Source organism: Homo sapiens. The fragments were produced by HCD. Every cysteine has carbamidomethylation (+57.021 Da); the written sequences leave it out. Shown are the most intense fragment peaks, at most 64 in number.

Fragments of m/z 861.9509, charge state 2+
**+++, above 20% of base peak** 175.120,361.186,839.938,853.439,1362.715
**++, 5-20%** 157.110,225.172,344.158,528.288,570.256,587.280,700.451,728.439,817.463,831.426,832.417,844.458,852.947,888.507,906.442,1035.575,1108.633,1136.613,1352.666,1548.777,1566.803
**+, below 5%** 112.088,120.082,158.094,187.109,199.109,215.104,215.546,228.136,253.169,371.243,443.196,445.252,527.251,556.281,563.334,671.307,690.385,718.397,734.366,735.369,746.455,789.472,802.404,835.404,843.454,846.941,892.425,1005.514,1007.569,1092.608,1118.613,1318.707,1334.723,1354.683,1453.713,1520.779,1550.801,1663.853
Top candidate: RITPSYVAFTPEGER, very strong, 99%
Modified residues: none
Molecular formula: C77H119N21O24
Monoisotopic mass: 1721.8737 Da
Mass error: +7.9 ppm
Explained intensity: 64%
Cleavages seen: 10 of 14
Species: Homo sapiens
Identified fragments: {"immonium R-NH3": 112.09, "immonium F": 120.08, "y1-H2O+": 157.11, "y1-NH3+": 158.09, "y1+": 175.12, "TP internal": 199.11, "b2-NH3+": 253.17, "y3-NH3+": 344.16, "y3+": 361.19, "b3+": 371.24, "y5-NH3+": 570.26, "y5+": 587.28, "y6-NH3+": 671.31, "b6+": 718.40, "a7+": 789.47, "b7+": 817.46, "y7+": 835.40, "precursor-H2O++": 852.95, "precursor-NH3++": 853.44, "b8+": 888.51, "y8+": 906.44, "y9+": 1005.51, "b9+": 1035.58, "a10+": 1108.63, "b10-H2O+": 1118.61, "b10+": 1136.61, "a12+": 1334.72, "y12+": 1352.67, "b12+": 1362.72, "y13+": 1453.71, "b14+": 1548.78, "y14+": 1566.80}